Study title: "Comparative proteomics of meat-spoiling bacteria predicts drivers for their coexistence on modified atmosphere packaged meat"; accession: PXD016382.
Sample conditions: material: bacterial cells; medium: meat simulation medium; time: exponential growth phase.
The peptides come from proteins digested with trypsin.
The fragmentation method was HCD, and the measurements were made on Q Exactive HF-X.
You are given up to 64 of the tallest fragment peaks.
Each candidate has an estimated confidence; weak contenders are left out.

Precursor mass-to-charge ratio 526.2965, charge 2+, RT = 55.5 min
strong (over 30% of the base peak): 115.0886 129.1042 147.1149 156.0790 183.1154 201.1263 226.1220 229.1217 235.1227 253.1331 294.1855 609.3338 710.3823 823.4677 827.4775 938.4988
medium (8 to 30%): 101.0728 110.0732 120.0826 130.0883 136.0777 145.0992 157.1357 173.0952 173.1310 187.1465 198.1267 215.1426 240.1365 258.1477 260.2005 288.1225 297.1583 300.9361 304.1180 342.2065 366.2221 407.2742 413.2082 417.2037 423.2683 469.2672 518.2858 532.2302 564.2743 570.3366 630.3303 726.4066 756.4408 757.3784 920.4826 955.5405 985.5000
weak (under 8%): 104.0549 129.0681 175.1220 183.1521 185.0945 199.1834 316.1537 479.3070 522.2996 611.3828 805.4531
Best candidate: LDLTSDIFK (0.99)
Modified residues: none | Chemical formula: C48H78N10O16 | Monoisotopic mass: 1050.5597 Da | Explained intensity: 49% | Backbone bonds with an ion: 8 of 8 | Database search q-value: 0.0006
Ion assignments:
- 120.0826: imm(F)
- 129.1042: y1-H2O
- 130.0883: y1-NH3
- 147.1149: y1
- 187.1465: internal-LT-CO
- 201.1263: a2
- 215.1426: internal-LT
- 229.1217: b2
- 294.1855: y2
- 304.1180: internal-TSD
- 316.1537: internal-SDI
- 342.2065: b3
- 407.2742: y3
- 417.2037: internal-DLTS
- 522.2996: y4
- 609.3338: y5
- 710.3823: y6
- 805.4531: y7-H2O
- 823.4677: y7
- 920.4826: y8-H2O
- 938.4988: y8